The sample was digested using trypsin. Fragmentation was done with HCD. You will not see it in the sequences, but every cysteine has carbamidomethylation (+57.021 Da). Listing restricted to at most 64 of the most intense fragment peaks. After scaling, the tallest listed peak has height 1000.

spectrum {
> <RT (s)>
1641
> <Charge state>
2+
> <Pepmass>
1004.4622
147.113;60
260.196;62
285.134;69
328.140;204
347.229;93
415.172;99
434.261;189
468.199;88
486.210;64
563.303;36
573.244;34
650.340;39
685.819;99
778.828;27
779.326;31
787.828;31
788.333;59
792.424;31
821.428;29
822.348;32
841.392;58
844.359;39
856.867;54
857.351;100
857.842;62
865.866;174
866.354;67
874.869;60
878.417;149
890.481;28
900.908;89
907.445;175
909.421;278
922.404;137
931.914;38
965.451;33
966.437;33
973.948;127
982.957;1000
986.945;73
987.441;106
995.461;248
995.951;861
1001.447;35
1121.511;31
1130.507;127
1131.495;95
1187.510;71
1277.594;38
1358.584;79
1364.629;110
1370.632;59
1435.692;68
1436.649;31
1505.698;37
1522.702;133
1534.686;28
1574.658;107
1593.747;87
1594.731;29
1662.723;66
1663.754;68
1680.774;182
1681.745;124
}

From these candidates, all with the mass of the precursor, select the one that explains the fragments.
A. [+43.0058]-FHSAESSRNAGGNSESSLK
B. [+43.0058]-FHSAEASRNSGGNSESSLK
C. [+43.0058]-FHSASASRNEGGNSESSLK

C
In terms of matched b and y ions, the counts are 20 for A, 21 for B and 26 for C.

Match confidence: 99%
Interpreted peaks: {"y1": 147.113, "y2": 260.196, "b2": 328.140, "y3": 347.229, "b3": 415.172, "y4": 434.261, "b4-18": 468.199, "b4": 486.210, "y5": 563.303, "b5": 573.244, "y6": 650.340, "b15-18^2": 778.828, "b15-17^2": 779.326, "b15^2": 787.828, "b15^2 iso1": 788.333, "b16-18^2": 822.348, "b17-18^2": 865.866, "b17-17^2": 866.354, "b17^2": 874.869, "y9": 878.417, "y18-17^2": 900.908, "y18^2": 909.421, "b18-18^2": 922.404, "p-18^2": 995.461, "p-17^2": 995.951, "b9": 1001.447, "y11": 1121.511, "b10": 1130.507, "b11": 1187.510, "y12": 1277.594, "b13": 1358.584, "y13": 1364.629, "y14": 1435.692, "y15-17": 1505.698, "y15": 1522.702, "b15": 1574.658, "y16": 1593.747, "y17-17": 1663.754, "y17": 1680.774}